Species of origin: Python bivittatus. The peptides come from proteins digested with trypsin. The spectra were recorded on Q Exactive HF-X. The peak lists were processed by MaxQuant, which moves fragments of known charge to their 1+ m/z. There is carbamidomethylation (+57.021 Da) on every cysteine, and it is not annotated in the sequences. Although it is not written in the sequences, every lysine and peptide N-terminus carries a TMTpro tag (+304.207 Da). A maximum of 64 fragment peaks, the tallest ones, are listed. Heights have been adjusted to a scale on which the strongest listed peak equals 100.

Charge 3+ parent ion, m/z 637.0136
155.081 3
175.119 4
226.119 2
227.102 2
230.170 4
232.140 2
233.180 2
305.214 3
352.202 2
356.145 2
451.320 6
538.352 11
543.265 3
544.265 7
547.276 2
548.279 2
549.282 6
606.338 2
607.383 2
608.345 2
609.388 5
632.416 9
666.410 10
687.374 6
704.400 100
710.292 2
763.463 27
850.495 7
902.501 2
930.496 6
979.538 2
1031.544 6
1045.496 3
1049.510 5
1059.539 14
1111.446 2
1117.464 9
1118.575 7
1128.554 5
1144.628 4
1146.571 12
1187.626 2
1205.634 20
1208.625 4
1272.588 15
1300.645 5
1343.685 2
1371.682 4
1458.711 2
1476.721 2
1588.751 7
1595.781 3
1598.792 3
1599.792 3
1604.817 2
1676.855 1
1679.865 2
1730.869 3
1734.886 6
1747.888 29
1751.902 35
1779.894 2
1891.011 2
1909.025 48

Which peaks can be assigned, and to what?
451.320 is y1 +K; 538.352 is y2 +S; 609.388 is y3 +A; 666.410 is y4 +G; 763.463 is y5 +P; 850.495 is y6 +S; 979.538 is y7 +E; 1205.634 is y9 +PE; 704.400 is b3 +RQD; 930.496 is b5 +PE; 1059.539 is b6 +E; 1146.571 is b7 +S; 1300.645 is b9 +PG; 1371.682 is b10 +A; 1458.711 is b11 +S; 1187.626 is y9-H2O; 687.374 is b3-NH3; 1128.554 is b7-H2O; 902.501 is a5; 1031.544 is a6; 1118.575 is a7; 1343.685 is a10; 1909.025 is precursor; 155.081 is internal PG; 226.119 is internal PGA; 227.102 is internal PE; 356.145 is internal PEE; 305.214 is tag ion

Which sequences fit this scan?
RQDPEESPGASK
Reliability: 99%

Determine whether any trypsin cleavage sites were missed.
The missed-cleavage count is 1, with no cut after R1.